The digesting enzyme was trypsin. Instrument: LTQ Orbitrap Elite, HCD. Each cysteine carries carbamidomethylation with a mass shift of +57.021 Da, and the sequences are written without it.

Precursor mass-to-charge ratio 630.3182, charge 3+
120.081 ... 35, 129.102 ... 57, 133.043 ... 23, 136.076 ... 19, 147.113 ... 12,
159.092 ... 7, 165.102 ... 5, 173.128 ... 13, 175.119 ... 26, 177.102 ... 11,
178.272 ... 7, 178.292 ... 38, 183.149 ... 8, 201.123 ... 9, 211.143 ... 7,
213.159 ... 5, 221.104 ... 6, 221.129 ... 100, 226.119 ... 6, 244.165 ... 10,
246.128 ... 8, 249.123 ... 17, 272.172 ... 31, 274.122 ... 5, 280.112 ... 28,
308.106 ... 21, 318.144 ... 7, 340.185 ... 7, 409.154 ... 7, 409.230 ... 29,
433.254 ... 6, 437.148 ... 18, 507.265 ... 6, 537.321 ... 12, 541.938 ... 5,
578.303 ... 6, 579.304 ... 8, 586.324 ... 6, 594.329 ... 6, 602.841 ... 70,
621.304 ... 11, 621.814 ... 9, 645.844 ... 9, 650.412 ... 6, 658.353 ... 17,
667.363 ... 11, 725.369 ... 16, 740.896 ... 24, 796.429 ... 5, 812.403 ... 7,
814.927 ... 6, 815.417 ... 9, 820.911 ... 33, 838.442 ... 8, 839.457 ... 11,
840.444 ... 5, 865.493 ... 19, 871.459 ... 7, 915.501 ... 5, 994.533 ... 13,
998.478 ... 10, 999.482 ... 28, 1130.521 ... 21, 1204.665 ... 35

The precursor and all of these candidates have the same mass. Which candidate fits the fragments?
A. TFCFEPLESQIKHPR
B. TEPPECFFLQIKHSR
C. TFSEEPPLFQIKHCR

Answer: A
b and y ion matches: 15 for A, 1 for B and 3 for C.

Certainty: 99%
Fragment annotation:
a2+	221.129
y10++	602.841
imm(F)	120.081
y10+	1204.665
y13++	820.911
y2+	272.172
y3+	409.230
FC-CO internal	280.112
y1+	175.119
y12++	740.896
imm(C(cam))	133.043
FC internal	308.106
y7+	865.493
CFE internal	437.148
y11-H2O++	658.353
b2+	249.123
y8+	994.533
y4+	537.321
y11++	667.363
PL-CO internal	183.149
PL internal	211.143
y13-NH3++	812.403
EPL internal	340.185
b3+	409.154
y10-NH3++	594.329
y7++	433.254
y5+	650.412